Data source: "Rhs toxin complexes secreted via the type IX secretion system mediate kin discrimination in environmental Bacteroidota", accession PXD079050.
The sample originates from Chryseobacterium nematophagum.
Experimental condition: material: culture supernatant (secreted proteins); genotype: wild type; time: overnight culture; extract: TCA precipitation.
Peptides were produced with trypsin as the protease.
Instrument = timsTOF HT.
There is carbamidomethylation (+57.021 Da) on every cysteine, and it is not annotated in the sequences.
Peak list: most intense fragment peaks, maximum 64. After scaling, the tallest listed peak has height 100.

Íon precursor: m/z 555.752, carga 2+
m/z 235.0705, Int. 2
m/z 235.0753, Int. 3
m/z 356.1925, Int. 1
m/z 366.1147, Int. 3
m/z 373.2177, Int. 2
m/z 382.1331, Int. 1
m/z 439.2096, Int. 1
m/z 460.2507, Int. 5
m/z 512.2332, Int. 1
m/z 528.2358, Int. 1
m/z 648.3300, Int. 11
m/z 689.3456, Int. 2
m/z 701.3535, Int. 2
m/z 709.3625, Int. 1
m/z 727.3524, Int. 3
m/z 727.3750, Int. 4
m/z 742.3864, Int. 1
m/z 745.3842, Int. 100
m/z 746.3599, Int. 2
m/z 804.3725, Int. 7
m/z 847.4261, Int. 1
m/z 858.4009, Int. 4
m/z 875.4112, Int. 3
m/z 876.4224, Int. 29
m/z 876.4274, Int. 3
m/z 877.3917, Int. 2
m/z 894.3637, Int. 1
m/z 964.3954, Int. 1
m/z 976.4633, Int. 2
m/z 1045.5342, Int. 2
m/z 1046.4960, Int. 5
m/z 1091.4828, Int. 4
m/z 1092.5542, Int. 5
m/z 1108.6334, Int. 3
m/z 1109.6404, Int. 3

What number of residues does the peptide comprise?
The peptide is 10 residues long.

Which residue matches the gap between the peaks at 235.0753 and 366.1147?
Gap of 131.0394 observed, consistent with residue mass 131.0405 for methionine (M).

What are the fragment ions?
- b2, 235.0753
- y3-NH3, 356.1925
- b3, 366.1147
- y3, 373.2177
- y4, 460.2507
- y9^2, 512.2332
- y6, 648.3300
- y7-H2O, 727.3750
- y7, 745.3842
- y8, 876.4224

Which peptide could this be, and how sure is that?
SM(ox)MPTSSPTR - very strong

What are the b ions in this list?
b2 and b3.